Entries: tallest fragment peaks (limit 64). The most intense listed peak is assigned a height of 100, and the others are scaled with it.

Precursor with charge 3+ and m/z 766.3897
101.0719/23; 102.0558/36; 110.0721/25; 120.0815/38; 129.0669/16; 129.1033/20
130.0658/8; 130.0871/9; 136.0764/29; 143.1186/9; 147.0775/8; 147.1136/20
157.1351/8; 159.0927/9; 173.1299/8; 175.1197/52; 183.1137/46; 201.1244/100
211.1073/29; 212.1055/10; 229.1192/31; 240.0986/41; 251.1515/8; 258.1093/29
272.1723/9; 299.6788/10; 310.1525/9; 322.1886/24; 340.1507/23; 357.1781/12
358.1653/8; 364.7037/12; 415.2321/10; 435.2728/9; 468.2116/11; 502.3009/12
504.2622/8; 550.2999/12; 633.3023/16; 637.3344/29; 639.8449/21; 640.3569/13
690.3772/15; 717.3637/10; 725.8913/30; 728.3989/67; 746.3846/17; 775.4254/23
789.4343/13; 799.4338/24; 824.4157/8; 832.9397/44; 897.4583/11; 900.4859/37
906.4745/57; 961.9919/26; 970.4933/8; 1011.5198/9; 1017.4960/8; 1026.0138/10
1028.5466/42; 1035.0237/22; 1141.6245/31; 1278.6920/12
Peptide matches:
1. EVEQFDVATHLQTAPELVDR: confident, 99%
Elemental formula: C100H157N27O35 | Theoretical neutral mass: 2296.1335 Da | Mass error: +6.0 ppm | Matched intensity: 72% | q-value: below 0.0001 | Observed mass: 2296.147 Da
Matched peaks: 175.1197 [y1] | 502.3009 [y4] | 728.3989 [y6] | 364.7037 [y6++] | 799.4338 [y7] | 900.4859 [y8] | 1028.5466 [y9] | 1141.6245 [y10] | 1278.6920 [y11] | 639.8449 [y11++] | 690.3772 [y12++] | 725.8913 [y13++] | 775.4254 [y14++] | 832.9397 [y15++] | 906.4745 [y16++] | 970.4933 [y17++] | 1035.0237 [y18++] | 229.1192 [b2] | 358.1653 [b3] | 1011.5198 [y9-NH3] | 824.4157 [y15-NH3++] | 897.4583 [y16-H2O++] | 961.9919 [y17-NH3++] | 1026.0138 [y18-H2O++] | 211.1073 [b2-H2O] | 340.1507 [b3-H2O] | 468.2116 [b4-H2O] | 102.0558 [a1] | 201.1244 [a2] | 240.0986 [int EQ-H2O] | 251.1515 [int HL] | 258.1093 [int EQ] | 310.1525 [int ATH] | 357.1781 [int VEQ] | 101.0719 [immonium Q] | 110.0721 [immonium H] | 120.0815 [immonium F]

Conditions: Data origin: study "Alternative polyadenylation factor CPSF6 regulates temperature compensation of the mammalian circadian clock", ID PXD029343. The sample comes from Homo sapiens. Experimental condition: strain: U-2 OS; material: cells. Digestion protease: trypsin. Spectra from Q Exactive HF, fragmentation method HCD.